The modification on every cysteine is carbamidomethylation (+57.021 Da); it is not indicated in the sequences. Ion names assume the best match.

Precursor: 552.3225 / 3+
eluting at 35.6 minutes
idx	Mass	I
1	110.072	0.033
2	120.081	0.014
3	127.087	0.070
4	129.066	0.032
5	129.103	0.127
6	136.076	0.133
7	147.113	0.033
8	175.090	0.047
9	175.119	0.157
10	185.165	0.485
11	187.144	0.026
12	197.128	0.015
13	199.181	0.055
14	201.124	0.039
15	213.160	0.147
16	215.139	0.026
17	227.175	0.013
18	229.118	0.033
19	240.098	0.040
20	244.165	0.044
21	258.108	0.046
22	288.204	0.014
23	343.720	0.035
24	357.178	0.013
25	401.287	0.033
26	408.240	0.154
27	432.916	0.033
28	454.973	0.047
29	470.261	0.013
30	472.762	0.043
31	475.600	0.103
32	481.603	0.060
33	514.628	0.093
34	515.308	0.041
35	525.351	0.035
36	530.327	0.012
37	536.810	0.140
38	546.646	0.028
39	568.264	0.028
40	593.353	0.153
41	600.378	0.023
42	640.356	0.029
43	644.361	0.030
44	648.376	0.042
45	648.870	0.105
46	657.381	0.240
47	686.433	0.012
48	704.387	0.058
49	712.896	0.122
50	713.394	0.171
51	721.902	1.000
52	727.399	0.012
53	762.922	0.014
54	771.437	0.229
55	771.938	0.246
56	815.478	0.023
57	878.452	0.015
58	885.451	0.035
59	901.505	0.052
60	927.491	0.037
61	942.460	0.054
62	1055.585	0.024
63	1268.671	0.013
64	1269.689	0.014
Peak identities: 175.12 y1; 185.17 a2; 199.18 internal-LL-CO; 201.12 internal-VE-CO; 213.16 b2; 227.18 internal-LL; 229.12 internal-VE; 240.10 internal-EQ-H2O; 258.11 internal-EQ; 288.20 y2; 343.72 y5++; 357.18 internal-VEQ; 401.29 y3; 408.24 y6++; 470.26 b4; 472.76 y7++; 481.60 y11+++; 514.63 y12+++; 530.33 y4; 536.81 y8++; 546.65 p-NH3+++; 593.35 y9++; 648.38 y10-H2O++; 648.87 y10-NH3++; 657.38 y10++; 686.43 y5; 712.90 y11-H2O++; 713.39 y11-NH3++; 721.90 y11++; 762.92 y12-NH3++; 771.44 y12++; 771.94 y12++ isotope; 815.48 y6; 927.49 y7-NH3; 1055.59 y8-NH3
Ranking: {"LVEQLKEERELLR": "99%"}
Chemical formula: C72H127N21O23
Theoretical neutral mass: 1653.9414 Da
Precursor mass error: +2.6 ppm
Protein match: Luc7-like protein 3 (LUC7L3, O95232)
Organism: Homo sapiens

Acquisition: Organism: Homo sapiens. The peptides come from proteins digested with trypsin. How were the ions fragmented? By HCD.